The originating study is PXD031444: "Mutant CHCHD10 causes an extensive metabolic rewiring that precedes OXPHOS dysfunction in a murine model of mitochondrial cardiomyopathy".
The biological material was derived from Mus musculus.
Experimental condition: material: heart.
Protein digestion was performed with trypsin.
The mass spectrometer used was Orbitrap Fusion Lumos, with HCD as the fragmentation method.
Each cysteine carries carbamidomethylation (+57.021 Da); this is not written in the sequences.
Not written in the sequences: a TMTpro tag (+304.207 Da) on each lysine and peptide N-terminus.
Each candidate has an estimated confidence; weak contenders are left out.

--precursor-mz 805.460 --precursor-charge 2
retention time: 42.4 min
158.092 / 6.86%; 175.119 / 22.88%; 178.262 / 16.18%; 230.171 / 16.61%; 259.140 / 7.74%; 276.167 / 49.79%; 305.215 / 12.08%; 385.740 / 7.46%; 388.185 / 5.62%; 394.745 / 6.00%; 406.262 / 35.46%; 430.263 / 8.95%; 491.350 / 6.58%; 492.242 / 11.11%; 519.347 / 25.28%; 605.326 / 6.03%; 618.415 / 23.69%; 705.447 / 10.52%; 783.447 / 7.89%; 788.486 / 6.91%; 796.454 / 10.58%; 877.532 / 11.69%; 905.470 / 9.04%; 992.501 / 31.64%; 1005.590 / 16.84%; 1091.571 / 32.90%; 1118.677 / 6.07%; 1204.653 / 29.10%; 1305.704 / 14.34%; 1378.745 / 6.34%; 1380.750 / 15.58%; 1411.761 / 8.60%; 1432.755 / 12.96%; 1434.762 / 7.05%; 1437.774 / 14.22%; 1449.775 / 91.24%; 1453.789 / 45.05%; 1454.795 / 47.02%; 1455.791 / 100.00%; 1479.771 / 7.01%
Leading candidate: TIVSTAQISETR
Confidence in the match: 99%
Other possibilities: none found
Formula: C62[13C]7H121N17[15N]2O24
Calculated mass: 1608.9007 Da
Matched intensity: 47%
Bonds covered: 9 of 11
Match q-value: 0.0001
Protein match: Titin (Ttn, A2ASS6)
Residues: 206-217
Taxon: Mus musculus
Neutral mass: 1608.905 Da
Residues the ladder does not order: T5-A6, S9-E10
Ion assignments: {"175.119": "y(1)", "276.167": "y(2)", "492.242": "y(4)", "605.326": "y(5)", "905.470": "y(8)", "992.501": "y(9)", "1091.571": "y(10)", "1204.653": "y(11)", "406.262": "b(1)", "519.347": "b(2)", "618.415": "b(3)", "705.447": "b(4)", "877.532": "b(6)", "1005.590": "b(7)", "1118.677": "b(8)", "158.092": "y(1)-NH3", "259.140": "y(2)-NH3", "388.185": "y(3)-NH3", "788.486": "b(5)-H2O", "491.350": "a(2)", "796.454": "p-H2O^2+", "305.215": "intact tag"}